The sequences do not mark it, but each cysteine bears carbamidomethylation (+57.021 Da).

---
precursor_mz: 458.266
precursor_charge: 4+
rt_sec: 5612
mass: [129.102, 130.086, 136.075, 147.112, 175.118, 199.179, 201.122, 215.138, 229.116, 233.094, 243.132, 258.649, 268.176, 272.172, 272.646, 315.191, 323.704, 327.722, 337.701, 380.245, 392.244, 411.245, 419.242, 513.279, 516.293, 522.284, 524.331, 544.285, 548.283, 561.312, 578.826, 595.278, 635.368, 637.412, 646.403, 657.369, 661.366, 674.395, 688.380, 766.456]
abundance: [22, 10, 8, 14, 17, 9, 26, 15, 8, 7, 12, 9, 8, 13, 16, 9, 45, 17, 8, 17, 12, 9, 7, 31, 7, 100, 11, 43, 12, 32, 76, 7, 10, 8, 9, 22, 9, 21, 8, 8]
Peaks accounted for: 175.118 = y1 +R | 272.172 = y2 +P | 327.722 = y5^2 +LLR | 392.244 = y6^2 +E | 522.284 = y8^2 +Q(+0.98)M | 578.826 = y9^2 +L | 635.368 = y10^2 +I | 561.312 = b4 | 674.395 = b5 +I | 337.701 = b5^2 | 411.245 = y3-17 | 524.331 = y4-17 | 637.412 = y5-17 | 766.456 = y6-17 | 513.279 = y8-18^2 | 268.176 = b2-17 | 544.285 = b4-17 | 272.646 = b4-17^2 | 657.369 = b5-17 | 646.403 = a5 | 215.138 = int(EI-28) | 243.132 = int(EI)
Likeliest peptide: KRFEILQ(+0.98)MELLRPR
Assignment confidence: 95%
PTMs: deamidation on Q7; Theoretical neutral mass: 1829.0346 Da; Intensity explained: 68%; Bond coverage: 7 of 13; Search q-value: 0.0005; Precursor neutral mass: 1829.035 Da; Residues the ladder does not order: K1-E4, Q7-M8, L10-R12

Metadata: Protease for the digest: trypsin. Instrument and fragmentation method: Q Exactive Plus, HCD.